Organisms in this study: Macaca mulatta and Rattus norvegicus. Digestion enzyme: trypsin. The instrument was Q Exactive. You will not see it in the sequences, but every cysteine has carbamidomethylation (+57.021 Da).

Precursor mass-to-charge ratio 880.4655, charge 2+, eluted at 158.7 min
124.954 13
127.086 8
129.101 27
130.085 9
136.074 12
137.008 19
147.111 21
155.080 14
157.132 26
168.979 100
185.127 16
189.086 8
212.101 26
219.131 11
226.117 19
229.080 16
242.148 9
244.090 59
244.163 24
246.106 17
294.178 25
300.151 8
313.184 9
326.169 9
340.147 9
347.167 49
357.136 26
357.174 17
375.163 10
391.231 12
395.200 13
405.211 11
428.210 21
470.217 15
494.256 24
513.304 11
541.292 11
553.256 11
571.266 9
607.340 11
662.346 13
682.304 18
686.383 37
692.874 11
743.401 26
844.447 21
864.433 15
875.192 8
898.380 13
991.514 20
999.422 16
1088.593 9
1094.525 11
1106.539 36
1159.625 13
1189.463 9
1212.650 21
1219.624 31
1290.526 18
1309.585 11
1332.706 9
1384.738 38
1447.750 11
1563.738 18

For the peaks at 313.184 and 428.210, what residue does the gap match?
Between the peaks lies a gap of 115.026, matching aspartate (D), for which the residue mass is 115.027.

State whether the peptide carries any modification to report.
Modifications to report: none.

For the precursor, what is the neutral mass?
It is 1758.916 Da, since (m/z − 1.00728) × 2 gives that value.

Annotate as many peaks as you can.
{"y1": 147.11, "y2": 244.16, "y3": 391.23, "y6": 686.38, "y7": 743.40, "y8": 844.45, "y9": 991.51, "y10": 1106.54, "y11": 1219.62, "y12": 1332.71, "b2": 185.13, "b3": 313.18, "b4": 428.21, "b5": 541.29, "y1-H2O": 129.10, "y1-NH3": 130.09, "a2": 157.13, "internal LQD": 357.17}

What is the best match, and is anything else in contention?
ALQDLLDFTGPPTFPK, probability 99%
Looks chimeric with: GPGYPQAEALLAEAMLK [z=2] - b2 155.08, b3 212.10, b4 375.16, y6 662.35, y10 1088.59, y11 1159.63, y13 1384.74